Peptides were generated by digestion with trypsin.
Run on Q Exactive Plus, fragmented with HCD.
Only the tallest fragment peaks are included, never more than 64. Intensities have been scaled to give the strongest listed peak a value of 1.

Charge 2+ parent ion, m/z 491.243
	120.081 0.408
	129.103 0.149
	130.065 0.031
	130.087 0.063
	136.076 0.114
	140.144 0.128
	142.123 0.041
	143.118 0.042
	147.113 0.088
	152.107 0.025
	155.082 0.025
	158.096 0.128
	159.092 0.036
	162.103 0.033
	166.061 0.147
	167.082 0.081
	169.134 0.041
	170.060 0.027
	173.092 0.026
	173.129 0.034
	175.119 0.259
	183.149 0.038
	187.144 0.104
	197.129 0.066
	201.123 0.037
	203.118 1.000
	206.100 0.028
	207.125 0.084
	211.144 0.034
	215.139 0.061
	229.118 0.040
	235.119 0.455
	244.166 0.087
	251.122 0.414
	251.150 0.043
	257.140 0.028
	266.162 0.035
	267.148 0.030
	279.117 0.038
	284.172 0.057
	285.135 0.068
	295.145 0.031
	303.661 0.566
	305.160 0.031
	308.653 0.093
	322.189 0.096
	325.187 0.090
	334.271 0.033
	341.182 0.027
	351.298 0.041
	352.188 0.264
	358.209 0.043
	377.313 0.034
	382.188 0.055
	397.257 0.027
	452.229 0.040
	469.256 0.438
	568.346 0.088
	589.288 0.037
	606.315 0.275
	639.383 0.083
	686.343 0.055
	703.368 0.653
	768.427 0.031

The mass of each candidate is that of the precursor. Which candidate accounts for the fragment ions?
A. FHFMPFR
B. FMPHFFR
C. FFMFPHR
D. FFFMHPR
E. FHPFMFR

B, which is FMPHFFR. b and y ions with a match: 3 for A, 8 for B, 2 for C, 2 for D and 4 for E.

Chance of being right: 99%
Matched peaks:
703.368	y5
303.661	y4^2+
235.119	internal PH
469.256	y3
251.122	a2
120.081	immonium F
606.315	y4
352.188	y5^2+
175.119	y1
322.189	y2
207.125	internal PH-CO
285.135	internal HF
382.188	internal PHF
686.343	y5-NH3
452.229	y3-NH3
279.117	b2
589.288	y4-NH3
305.160	y2-NH3
295.145	y4-NH3^2+
257.140	internal HF-CO